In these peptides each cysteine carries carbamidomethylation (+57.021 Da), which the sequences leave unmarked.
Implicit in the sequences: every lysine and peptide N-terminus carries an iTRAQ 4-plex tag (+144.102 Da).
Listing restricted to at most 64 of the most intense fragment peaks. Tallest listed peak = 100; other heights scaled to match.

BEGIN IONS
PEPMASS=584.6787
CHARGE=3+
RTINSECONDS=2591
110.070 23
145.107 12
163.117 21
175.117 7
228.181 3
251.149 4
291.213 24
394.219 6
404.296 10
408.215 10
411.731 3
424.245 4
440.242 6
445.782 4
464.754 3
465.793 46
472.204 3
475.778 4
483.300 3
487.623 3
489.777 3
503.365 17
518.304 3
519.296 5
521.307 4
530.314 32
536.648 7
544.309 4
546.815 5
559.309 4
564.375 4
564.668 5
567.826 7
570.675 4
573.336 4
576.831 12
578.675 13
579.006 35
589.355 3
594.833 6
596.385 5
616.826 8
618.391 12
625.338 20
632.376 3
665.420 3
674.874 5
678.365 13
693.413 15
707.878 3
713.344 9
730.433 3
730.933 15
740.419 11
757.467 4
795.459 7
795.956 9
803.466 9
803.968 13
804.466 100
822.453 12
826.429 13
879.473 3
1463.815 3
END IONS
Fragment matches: {"291.21": "y1 +K", "404.30": "y2 +L", "503.37": "y3 +V", "618.39": "y4 +D", "465.79": "y7++ +GVR", "530.31": "y8++ +E", "594.83": "y9++ +E", "730.93": "y10++ +K", "487.62": "y10+++", "564.38": "b2 +FK", "693.41": "b3 +E", "822.45": "b4 +E", "411.73": "b4++", "879.47": "b5 +G", "440.24": "b5++", "489.78": "b6++ +V", "567.83": "b7++ +R", "625.34": "b8++ +D", "674.87": "b9++ +V", "757.47": "y5-NH3", "521.31": "y8-H2O++", "559.31": "b7-NH3++", "616.83": "b8-NH3++", "665.42": "a3", "578.68": "prec-H2O+++", "579.01": "prec-NH3+++", "145.11": "cleaved tag"}
Potential peptides:
1. FKEEGVRDVLK [highly likely, 90%]
Formula: C71[13C]9H134N19[15N]3O21
Calculated monoisotopic mass: 1751.0307 Da
Bonds covered: 10 of 10
Protein: Isoleucine--tRNA ligase, cytoplasmic (IARS1, P41252)
Protein positions: 640-650
Protein's organism: Homo sapiens
Measured neutral mass: 1751.014 Da
Apparently also in the isolation window: HLAPDHLLQICHR/3 at m/z 585.31, with y1 175.12, y3 472.20, b5 678.37, y5 713.34, y6 826.43

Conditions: Sample organism: Homo sapiens. Quantitative proteomics comparing a metastatic clone of the colorectal cancer cell line HCT116 with its non-metastatic parent clone. Samples were iTRAQ 4-plex labelled (metastatic: 116/117. The proteins had been digested by trypsin. Data were collected on LTQ Orbitrap Velos.